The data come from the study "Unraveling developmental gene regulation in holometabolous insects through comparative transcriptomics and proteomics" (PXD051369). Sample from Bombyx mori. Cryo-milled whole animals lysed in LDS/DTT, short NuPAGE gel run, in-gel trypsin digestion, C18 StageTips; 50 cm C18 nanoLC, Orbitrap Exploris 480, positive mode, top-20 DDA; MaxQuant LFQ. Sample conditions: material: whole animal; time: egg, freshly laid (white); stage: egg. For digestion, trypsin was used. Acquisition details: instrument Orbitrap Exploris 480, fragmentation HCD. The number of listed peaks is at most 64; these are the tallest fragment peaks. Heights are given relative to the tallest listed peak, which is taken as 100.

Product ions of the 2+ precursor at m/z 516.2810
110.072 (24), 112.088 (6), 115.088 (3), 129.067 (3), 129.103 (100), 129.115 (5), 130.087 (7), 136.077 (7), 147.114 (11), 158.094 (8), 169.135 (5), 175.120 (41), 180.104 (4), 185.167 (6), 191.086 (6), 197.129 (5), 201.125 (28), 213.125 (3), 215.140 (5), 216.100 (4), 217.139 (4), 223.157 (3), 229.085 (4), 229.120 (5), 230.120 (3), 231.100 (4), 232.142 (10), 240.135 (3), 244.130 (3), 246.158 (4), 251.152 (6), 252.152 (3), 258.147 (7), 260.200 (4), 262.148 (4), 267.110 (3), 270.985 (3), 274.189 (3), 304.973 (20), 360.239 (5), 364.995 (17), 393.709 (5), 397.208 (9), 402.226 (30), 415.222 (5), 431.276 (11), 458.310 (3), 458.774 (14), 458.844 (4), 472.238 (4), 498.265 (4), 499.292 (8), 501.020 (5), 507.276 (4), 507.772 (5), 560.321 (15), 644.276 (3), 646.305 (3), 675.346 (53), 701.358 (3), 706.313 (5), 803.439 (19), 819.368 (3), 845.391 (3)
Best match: DLKDEAGKR
Certainty: secure, 99%
Mods: none
Molecular formula: C42H74N14O16
Error: +6.5 ppm
Cleavages seen: 7 of 8
Observed mass: 1030.547 Da
Residues the ladder does not order: G7-K8
Explained peaks:
110.072 24 ?
112.088 6 immonium R-NH3
115.088 3 ?
129.067 3 ?
129.103 100 ?
129.115 5 immonium R
130.087 7 ?
136.077 7 ?
147.114 11 ?
158.094 8 y1-NH3+
169.135 5 ?
175.120 41 y1+
180.104 4 ?
185.167 6 ?
191.086 6 ?
197.129 5 ?
201.125 28 a2+
213.125 3 ?
215.140 5 ?
216.100 4 ?
217.139 4 ?
223.157 3 ?
229.085 4 ?
229.120 5 b2+
230.120 3 ?
231.100 4 ?
232.142 10 ?
240.135 3 ?
244.130 3 ?
246.158 4 ?
251.152 6 ?
252.152 3 ?
258.147 7 ?
260.200 4 ?
262.148 4 ?
267.110 3 ?
270.985 3 ?
274.189 3 ?
304.973 20 ?
360.239 5 y3+
364.995 17 ?
393.709 5 y7-NH3++
397.208 9 ?
402.226 30 y7++
415.222 5 ?
431.276 11 y4+
458.310 3 ?
458.774 14 y8++
458.844 4 ?
472.238 4 b4+
498.265 4 ?
499.292 8 ?
501.020 5 ?
507.276 4 p-H2O++
507.772 5 p-NH3++
560.321 15 y5+
644.276 3 ?
646.305 3 ?
675.346 53 y6+
701.358 3 ?
706.313 5 ?
803.439 19 y7+
819.368 3 ?
845.391 3 ?